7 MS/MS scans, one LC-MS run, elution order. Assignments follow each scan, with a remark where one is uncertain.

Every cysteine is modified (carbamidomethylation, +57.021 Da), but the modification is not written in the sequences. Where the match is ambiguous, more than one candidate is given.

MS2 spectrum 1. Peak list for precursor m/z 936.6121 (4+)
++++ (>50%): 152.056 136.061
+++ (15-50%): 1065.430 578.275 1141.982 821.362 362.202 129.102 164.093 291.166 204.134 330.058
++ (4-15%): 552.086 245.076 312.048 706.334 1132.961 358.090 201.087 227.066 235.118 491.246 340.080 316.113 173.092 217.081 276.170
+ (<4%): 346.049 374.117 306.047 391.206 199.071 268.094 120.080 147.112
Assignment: FKPHPSNMMS[Phospho]KLS[Phospho]SEDEEEDEAEDDQSEASGK [0.15]; FKPHPSNMMS[Phospho]KLSS[Phospho]EDEEEDEAEDDQSEASGK [0.15]; FKPHPS[Phospho]NMMSKLS[Phospho]SEDEEEDEAEDDQSEASGK [0.15]; FKPHPSNMMSKLS[Phospho]S[Phospho]EDEEEDEAEDDQSEASGK [0.15]
The site of the modification is ambiguous.
Matched peaks (top candidate): imm F = 120.08 | y1-H2O = 129.10 | y1 = 147.11 | y4-NH3^2 = 173.09 | y2 = 204.13 | b2 = 276.17 | y3 = 291.17 | DEA internal = 316.11 | y4 = 362.20 | EDE internal = 374.12 | y5 = 491.25 | y6 = 578.28 | y7 = 706.33 | y8 = 821.36 | y10 = 1065.43

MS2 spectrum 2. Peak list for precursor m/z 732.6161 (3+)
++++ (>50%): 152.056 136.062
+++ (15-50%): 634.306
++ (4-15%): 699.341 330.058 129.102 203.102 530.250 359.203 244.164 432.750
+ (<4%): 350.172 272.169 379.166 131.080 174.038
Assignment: TEM[Oxidation]DKS[Phospho]PFNS[Phospho]PSPQDSPR [0.15]; TEM[Oxidation]DKS[Phospho]PFNSPS[Phospho]PQDSPR [0.15]; TEM[Oxidation]DKSPFNS[Phospho]PS[Phospho]PQDSPR [0.15]
The site of the modification is ambiguous.
Matched peaks (top candidate): a2 = 203.10 | y2 = 272.17 | y6^2 = 350.17 | y3 = 359.20 | y6 = 699.34

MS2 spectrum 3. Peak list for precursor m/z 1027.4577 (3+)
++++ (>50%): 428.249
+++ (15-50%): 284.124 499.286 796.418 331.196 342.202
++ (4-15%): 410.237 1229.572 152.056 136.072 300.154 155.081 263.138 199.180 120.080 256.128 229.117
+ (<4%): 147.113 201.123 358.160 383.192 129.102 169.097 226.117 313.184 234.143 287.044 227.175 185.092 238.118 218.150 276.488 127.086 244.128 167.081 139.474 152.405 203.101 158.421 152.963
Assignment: LIDLEDSADVGDQPGEVGYSGS[Phospho]PAEAPPSK [0.65]; LIDLEDSADVGDQPGEVGYS[Phospho]GSPAEAPPSK [0.25]
The site of the modification is ambiguous.
Matched peaks (top candidate): PG-CO internal = 127.09 | y1-H2O = 129.10 | y1 = 147.11 | PG internal = 155.08 | PS-H2O internal = 167.08 | PA internal = 169.10 | PS internal = 185.09 | a2 = 199.18 | ID-CO internal = 201.12 | QP internal = 226.12 | b2 = 227.18 | ID internal = 229.12 | y2 = 234.14 | PGE internal = 284.12 | y3-H2O = 313.18 | y3 = 331.20 | b3 = 342.20 | DLE internal = 358.16 | PGEV internal = 383.19 | y4-H2O = 410.24 | y4 = 428.25 | y5 = 499.29 | y8 = 796.42 | y13-H3PO4 = 1229.57

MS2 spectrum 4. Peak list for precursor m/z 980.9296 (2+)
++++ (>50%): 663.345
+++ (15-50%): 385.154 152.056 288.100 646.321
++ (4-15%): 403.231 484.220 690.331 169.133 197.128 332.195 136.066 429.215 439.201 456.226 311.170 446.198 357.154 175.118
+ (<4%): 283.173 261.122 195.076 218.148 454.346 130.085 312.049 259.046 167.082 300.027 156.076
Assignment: [Acetyl]-MNPVYS[Phospho]PGSSGVPYANAK [0.65]; [Acetyl]-MNPVYSPGSS[Phospho]GVPYANAK [0.10]; [Acetyl]-MNPVYSPGS[Phospho]SGVPYANAK [0.10]
The site of the modification is ambiguous.
Matched peaks (top candidate): y1-NH3 = 130.09 | PV-CO internal = 169.13 | PV internal = 197.13 | y2 = 218.15 | PY internal = 261.12 | b2 = 288.10 | NPV internal = 311.17 | y3 = 332.20 | a3 = 357.15 | b3 = 385.15 | y4 = 403.23 | a4 = 456.23 | b4 = 484.22 | y6-NH3 = 646.32 | y6 = 663.35 | y14-H3PO4^2 = 690.33

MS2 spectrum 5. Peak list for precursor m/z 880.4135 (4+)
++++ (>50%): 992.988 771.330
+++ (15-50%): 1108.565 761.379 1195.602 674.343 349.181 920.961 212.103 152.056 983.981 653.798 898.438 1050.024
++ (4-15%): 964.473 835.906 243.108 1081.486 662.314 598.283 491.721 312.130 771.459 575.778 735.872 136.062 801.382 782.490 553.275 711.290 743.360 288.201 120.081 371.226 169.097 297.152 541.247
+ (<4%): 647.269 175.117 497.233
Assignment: SSHYGGS[Phospho]LPNVNQIGSGLAEFQSPLHSPLDSSR [0.85]; S[Phospho]SHYGGSLPNVNQIGSGLAEFQSPLHSPLDSSR [0.05]; SS[Phospho]HYGGSLPNVNQIGSGLAEFQSPLHSPLDSSR [0.05]
The site of the modification is ambiguous.
Modified residues: phosphorylation on S7
Chemical formula: C148H229N44O54P
Monoisotopic mass: 3517.6263 Da
Precursor mass error: -0.4 ppm
Matched peaks (top candidate): imm F = 120.08 | y1 = 175.12 | PN internal = 212.10 | NQ internal = 243.11 | b3 = 312.13 | y3 = 349.18 | b10-H3PO4^2 = 491.72 | b11-H3PO4^2 = 541.25 | b12-H3PO4^2 = 598.28 | b12^2 = 647.27 | b13-H3PO4^2 = 662.31 | y6 = 674.34 | b13^2 = 711.29 | y13^2 = 735.87 | y7-H2O = 743.36 | y7 = 761.38 | b8-H3PO4 = 771.33 | y15^2 = 835.91 | y8 = 898.44 | y17^2 = 920.96 | y18^2 = 964.47 | y19-H2O^2 = 983.98 | y19^2 = 992.99 | b11-H3PO4 = 1081.49 | y10 = 1108.57 | y11 = 1195.60

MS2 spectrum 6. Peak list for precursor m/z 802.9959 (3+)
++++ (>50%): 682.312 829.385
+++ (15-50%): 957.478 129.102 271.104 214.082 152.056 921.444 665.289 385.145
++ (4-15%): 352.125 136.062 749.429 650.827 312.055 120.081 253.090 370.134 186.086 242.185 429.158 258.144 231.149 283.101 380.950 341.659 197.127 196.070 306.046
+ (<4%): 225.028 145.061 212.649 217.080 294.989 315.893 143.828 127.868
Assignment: SGS[Phospho]SS[Phospho]PDSEITELKFPSINHD [0.55]; S[Phospho]GSSS[Phospho]PDSEITELKFPSINHD [0.15]; SGS[Phospho]S[Phospho]SPDSEITELKFPSINHD [0.10]; SGSS[Phospho]S[Phospho]PDSEITELKFPSINHD [0.05]
The site of the modification is ambiguous.
Matched peaks (top candidate): imm F = 120.08 | b2 = 145.06 | b3-H3PO4 = 214.08 | SE internal = 217.08 | GS[Phospho] internal = 225.03 | LK internal = 242.19 | y2-H2O = 253.09 | y2 = 271.10 | b3 = 312.06 | y6^2 = 341.66 | y3 = 385.15 | PDSE internal = 429.16 | y11^2 = 650.83 | y6-NH3 = 665.29 | y6 = 682.31 | y7 = 829.39 | y16^2 = 921.44 | y8 = 957.48

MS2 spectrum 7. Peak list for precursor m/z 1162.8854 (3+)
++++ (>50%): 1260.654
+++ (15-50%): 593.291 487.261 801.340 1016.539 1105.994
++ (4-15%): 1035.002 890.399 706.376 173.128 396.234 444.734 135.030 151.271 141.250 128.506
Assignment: SLGSVS[Phospho]PSSSGFSSPHSGSTISIPFPNVLPDFSK [0.15]; SLGSVSPSSSGFSS[Phospho]PHSGSTISIPFPNVLPDFSK [0.15]
The site of the modification is ambiguous.
Matched peaks (top candidate): a2 = 173.13 | y5 = 593.29 | y6 = 706.38 | y9 = 1016.54 | y11 = 1260.65

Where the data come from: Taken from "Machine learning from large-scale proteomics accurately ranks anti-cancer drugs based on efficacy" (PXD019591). Derived from Homo sapiens. Proteomic and phosphoproteomic profiling of a panel of AML, esophageal and hepatocellular carcinoma cell lines, each grown in three independent cultures, to train a machine learning model that ranks anti-cancer drugs by efficacy. Runs are basal profiles without drug treatment. Proteins were digested with trypsin. Instrument | Q Exactive Plus.